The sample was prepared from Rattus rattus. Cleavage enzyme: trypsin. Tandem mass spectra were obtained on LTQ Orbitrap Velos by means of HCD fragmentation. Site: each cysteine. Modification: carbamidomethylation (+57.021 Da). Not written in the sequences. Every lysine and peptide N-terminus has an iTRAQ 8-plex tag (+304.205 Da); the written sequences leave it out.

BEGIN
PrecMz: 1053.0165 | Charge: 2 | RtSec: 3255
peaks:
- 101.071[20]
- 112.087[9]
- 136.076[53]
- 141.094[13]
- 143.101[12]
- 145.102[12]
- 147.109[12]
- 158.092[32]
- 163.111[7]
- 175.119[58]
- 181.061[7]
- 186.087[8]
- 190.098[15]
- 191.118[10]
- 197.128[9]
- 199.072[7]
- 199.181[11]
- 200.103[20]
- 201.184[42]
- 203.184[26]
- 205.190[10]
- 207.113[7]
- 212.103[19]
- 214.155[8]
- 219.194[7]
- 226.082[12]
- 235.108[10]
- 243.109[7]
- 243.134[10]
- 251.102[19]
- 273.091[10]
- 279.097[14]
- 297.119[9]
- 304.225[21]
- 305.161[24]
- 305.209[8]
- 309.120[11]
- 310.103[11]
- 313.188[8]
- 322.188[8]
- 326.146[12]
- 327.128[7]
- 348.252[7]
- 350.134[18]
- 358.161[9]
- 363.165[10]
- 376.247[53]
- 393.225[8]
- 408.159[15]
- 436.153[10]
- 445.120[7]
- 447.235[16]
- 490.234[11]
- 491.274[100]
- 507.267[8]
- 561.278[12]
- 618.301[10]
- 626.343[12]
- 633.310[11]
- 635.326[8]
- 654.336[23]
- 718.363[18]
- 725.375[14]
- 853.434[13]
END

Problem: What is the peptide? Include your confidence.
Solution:
1) ADYAQLLEDM(ox)QNAFR - almost certain

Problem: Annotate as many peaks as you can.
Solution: Imm-Q (101.071) | Imm-R-NH3 (112.087) | Imm-Y (136.076) | y(1)-NH3 (158.092) | y(1) (175.119) | NA internal (186.087) | AQ internal (200.103) | YA-CO internal (207.113) | YA internal (235.108) | QN internal (243.109) | LE internal (243.134) | DY-CO internal (251.102) | DY internal (279.097) | y(2)-NH3 (305.161) | tag ion (305.209) | AQL internal (313.188) | y(2) (322.188) | a(1) (348.252) | DYA internal (350.134) | LED internal (358.161) | YAQ internal (363.165) | b(1) (376.247) | y(3) (393.225) | y(4)-NH3 (490.234) | b(2) (491.274) | y(4) (507.267) | y(5)-NH3 (618.301) | a(3) (626.343) | y(5) (635.326) | b(3) (654.336) | y(6)-CH4SO (718.363) | b(4) (725.375) | b(5) (853.434)

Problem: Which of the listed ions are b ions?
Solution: b1, b2, b3, b4 and b5.